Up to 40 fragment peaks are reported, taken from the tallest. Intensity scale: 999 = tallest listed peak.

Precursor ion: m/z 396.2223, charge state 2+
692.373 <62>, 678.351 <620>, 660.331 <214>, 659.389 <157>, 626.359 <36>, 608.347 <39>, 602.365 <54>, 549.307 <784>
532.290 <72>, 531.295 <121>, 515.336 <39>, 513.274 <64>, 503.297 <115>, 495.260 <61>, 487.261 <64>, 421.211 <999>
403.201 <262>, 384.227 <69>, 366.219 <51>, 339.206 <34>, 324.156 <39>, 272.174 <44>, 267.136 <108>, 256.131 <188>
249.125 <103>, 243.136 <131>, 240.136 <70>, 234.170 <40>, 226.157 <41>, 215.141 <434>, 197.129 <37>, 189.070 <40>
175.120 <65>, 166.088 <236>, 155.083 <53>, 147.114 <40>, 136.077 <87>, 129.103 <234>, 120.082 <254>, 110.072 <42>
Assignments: 166.088 [y1] | 267.136 [y2] | 324.156 [y3] | 421.211 [y4] | 549.307 [y5] | 678.351 [y6] | 243.136 [b2] | 626.359 [b6] | 249.125 [y2-H2O] | 403.201 [y4-H2O] | 531.295 [y5-H2O] | 608.347 [b6-H2O] | 215.141 [a2] | 155.083 [int PG] | 226.157 [int KP] | 256.131 [int PGT] | 384.227 [int KPGT] | 120.082 [F immonium]
Call: LEKPGTF
Certainty: 99%
Modifications: none
Calculated mass: 790.4225 Da
Precursor error: +9.5 ppm
Share of listed intensity explained: 73%
Bond coverage: 6 of 6
Source protein: Kelch-like protein 33 (KLHL33, A6NCF5)
Residues: 394-400
Observed mass: 790.430 Da
Order not fixed by the main ion series: none

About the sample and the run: Sample organism: Homo sapiens. The data were collected using HCD fragmentation.